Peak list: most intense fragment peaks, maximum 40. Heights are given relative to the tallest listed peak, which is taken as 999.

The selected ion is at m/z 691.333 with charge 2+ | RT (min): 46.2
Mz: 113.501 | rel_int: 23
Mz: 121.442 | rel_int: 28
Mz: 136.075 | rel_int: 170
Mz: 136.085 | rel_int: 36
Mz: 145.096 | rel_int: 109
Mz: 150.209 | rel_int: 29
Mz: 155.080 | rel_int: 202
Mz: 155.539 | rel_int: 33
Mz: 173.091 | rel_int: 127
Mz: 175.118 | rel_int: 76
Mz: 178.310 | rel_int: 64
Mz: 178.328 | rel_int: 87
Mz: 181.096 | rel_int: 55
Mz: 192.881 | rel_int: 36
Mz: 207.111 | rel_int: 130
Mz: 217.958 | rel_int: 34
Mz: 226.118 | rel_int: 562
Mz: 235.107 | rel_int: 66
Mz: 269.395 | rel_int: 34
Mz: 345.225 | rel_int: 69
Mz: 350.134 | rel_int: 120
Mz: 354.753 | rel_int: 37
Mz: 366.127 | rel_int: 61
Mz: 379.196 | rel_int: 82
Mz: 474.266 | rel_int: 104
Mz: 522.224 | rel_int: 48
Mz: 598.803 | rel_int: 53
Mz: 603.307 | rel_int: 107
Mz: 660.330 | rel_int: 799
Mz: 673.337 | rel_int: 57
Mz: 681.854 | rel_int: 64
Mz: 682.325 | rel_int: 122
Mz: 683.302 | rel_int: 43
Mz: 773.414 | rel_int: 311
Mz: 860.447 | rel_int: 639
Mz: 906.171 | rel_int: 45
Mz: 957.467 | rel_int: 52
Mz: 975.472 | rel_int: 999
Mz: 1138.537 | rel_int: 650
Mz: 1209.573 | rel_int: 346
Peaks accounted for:
* 175.118 = y1 +R
* 345.225 = y3 +GL
* 474.266 = y4 +E
* 603.307 = y5 +E
* 660.330 = y6 +G
* 773.414 = y7 +L
* 860.447 = y8 +S
* 975.472 = y9 +D
* 1138.537 = y10 +Y
* 1209.573 = y11 +A
* 173.091 = b2 +AT
* 522.224 = b5 +AYD
* 957.467 = y9-H2O
* 155.080 = b2-H2O
* 226.118 = b3-H2O
* 145.096 = a2
* 682.325 = p-H2O^2
* 207.111 = int. AY-CO
* 235.107 = int. AY
* 350.134 = int. AYD
* 366.127 = int. YDS
* 136.075 = Imm-Y
ID: ATAYDSLGEEGLR
Confidence in the match: almost certain, 99%
Chemical formula: C58H92N16O23
Theoretical neutral mass: 1380.6521 Da
Intensity explained: 87%
Peptide ends: one end was not made by the enzyme
Order taken from the database: A1-T2, G11-L12

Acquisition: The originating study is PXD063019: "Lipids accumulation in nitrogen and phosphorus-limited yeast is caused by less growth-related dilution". Species listed for the study: Yarrowia lipolytica and Rhodotorula toruloides. Conditions of this sample: strain: IFO0880; material: cells; method: label-free data-dependent acquisition, Orbitrap Fusion Lumos. The protease used was trypsin. Dissociation method: HCD.